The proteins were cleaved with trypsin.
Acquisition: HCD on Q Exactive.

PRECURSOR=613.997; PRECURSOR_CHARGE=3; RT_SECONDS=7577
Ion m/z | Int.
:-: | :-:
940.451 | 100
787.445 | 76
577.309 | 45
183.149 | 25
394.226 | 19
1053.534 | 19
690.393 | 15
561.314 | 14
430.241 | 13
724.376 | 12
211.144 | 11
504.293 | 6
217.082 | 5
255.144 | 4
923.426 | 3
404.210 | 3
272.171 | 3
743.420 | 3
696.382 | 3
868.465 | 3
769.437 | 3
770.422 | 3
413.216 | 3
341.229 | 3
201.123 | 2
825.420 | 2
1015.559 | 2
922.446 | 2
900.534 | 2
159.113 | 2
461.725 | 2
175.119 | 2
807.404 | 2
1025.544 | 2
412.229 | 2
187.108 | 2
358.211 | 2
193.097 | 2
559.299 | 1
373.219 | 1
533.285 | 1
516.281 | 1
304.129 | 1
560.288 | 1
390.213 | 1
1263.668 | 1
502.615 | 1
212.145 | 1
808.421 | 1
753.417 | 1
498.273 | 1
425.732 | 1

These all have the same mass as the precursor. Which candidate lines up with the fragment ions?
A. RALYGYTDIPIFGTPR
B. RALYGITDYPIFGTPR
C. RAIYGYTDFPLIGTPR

A
For the b and y ions, the match counts are 19 for A, 13 for B and 13 for C.

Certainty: 0.99
Labelled peaks: [(175.119, "y1"), (183.149, "int. IP-CO"), (211.144, "int. IP"), (217.082, "int. TD"), (255.144, "y2-NH3"), (272.171, "y2"), (341.229, "b3"), (358.211, "int. PIF"), (373.219, "y3"), (394.226, "y7++"), (404.210, "b7-H2O++"), (412.229, "y4-H2O"), (413.216, "b7++"), (430.241, "y4"), (461.725, "b8-H2O++"), (504.293, "b4"), (516.281, "int. PIFGT"), (559.299, "y5-H2O"), (561.314, "b5"), (577.309, "y5"), (690.393, "y6"), (696.382, "a6"), (724.376, "b6"), (769.437, "y7-H2O"), (770.422, "y7-NH3"), (787.445, "y7"), (825.420, "b7"), (900.534, "y8"), (922.446, "b8-H2O"), (923.426, "b8-NH3"), (940.451, "b8"), (1015.559, "y9"), (1025.544, "a9"), (1053.534, "b9"), (1263.668, "b11")]